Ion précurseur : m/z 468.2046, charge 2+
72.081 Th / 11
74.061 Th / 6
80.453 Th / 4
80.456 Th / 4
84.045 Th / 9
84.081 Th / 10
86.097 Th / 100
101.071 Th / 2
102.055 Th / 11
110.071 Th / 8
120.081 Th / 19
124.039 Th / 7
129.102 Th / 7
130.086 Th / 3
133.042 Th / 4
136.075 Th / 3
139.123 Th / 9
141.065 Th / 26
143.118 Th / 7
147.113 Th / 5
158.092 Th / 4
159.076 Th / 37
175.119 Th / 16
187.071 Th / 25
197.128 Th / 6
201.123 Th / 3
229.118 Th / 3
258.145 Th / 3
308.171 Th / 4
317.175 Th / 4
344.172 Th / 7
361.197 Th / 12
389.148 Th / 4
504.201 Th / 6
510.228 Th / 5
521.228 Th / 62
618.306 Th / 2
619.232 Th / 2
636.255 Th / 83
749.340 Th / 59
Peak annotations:
immonium E-H2O 84.045
immonium L/I 86.097
immonium E 102.055
immonium C(cam) 133.042
y1-NH3 158.092
a2 159.076
y1 175.119
b2 187.071
internal LD-CO 201.123
internal LD 229.118
y2-NH3 344.172
y2 361.197
internal LDC[+57.0215] 389.148
y3-NH3 504.201
y3 521.228
y4-NH3 619.232
y4 636.255
y5 749.340
Match: GELDC[+57.0215]WR, probability 99%
PTMs: carbamidomethylation on C5
Elemental formula: C39H58N12O13S
Theoretical neutral mass: 934.3967 Da
Mass error: -2.2 ppm
Explained intensity: 74%
Bonds covered: 5 of 6
Organism: Schistosoma mansoni
Observed mass: 934.395 Da
Residues whose order the peaks leave open: G1-E2

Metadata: Sample organism: Schistosoma mansoni. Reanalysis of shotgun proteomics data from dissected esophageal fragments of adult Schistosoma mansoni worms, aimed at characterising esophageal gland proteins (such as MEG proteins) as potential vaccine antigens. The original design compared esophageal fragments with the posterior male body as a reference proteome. Recorded for this sample: material: esophageal fragment of adult worm; time: adult, 45 days after mouse infection. The protease used was trypsin. Spectra from Q Exactive HF.